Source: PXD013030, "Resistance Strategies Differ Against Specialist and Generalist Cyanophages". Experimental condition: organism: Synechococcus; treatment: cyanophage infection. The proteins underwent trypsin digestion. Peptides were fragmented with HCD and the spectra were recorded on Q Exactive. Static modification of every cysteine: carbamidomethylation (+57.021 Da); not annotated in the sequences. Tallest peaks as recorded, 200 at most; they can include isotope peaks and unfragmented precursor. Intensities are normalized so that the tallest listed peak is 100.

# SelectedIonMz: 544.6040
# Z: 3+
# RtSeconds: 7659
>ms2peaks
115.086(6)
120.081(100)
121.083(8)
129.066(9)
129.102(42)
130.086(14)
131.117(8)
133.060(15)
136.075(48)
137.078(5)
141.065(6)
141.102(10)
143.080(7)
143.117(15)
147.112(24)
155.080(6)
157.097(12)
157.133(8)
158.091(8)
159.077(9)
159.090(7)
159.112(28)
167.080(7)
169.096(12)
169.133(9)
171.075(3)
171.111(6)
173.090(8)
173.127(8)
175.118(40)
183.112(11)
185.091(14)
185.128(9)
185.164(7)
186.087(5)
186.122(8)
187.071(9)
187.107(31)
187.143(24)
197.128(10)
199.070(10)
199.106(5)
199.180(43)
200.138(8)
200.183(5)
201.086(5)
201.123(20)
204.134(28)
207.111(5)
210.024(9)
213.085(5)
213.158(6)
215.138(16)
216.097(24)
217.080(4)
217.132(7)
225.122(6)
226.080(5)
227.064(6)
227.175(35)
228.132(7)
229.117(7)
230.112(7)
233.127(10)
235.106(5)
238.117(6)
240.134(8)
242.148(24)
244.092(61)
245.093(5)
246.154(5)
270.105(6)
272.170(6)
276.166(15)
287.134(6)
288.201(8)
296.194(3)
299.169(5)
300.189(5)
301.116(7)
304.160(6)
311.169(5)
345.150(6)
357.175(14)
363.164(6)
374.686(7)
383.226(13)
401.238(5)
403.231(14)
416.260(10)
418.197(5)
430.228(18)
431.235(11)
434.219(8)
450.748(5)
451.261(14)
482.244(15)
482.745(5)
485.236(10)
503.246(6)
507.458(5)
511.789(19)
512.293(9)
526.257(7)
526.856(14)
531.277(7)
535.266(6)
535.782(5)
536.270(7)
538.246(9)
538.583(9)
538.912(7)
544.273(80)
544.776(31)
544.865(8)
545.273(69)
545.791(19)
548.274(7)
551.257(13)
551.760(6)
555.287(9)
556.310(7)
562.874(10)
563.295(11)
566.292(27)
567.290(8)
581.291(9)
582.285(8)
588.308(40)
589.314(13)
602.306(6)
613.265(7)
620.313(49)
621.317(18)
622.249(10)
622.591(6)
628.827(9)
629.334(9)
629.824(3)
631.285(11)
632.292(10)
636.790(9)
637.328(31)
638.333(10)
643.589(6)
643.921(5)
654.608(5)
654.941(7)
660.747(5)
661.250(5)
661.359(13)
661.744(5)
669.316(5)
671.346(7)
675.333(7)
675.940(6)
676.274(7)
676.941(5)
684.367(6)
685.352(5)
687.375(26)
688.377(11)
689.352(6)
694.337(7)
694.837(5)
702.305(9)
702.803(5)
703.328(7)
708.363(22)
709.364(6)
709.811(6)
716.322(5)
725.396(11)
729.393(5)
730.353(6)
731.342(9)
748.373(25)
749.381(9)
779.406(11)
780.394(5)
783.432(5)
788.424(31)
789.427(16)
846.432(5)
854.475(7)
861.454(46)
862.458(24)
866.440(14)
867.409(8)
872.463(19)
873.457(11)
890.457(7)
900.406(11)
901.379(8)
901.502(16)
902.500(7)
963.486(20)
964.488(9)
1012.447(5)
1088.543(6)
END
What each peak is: 175.118 is y1 +R, 304.160 is y2 +E, 403.231 is y3 +V, 566.292 is y4 +Y, 637.328 is y5 +A, 708.363 is y6 +A, 779.406 is y7 +A, 866.440 is y8 +S, 963.486 is y9 +P, 482.244 is y9^2+, 244.092 is b2 +DQ, 357.175 is b3 +I, 485.236 is b4 +Q, 582.285 is b5 +P, 669.316 is b6 +S, 158.091 is y1-NH3, 287.134 is y2-NH3, 226.080 is b2-H2O, 227.064 is b2-NH3, 216.097 is a2, 230.112 is int. SAA, 136.075 is imm. Y, 137.078 is imm. Y isotope, 245.093 is b2 isotope, 482.745 is y9^2+ isotope, 567.290 is y4 isotope, 638.333 is y5 isotope, 709.364 is y6 isotope, 964.488 is y9 isotope
Candidate sequences: {"DQIQPSPSAAAYVER": "99%"}
PTMs: none
Calculated mass: 1630.7951 Da
Explained intensity: 18%
Cleavages seen: 13 of 14
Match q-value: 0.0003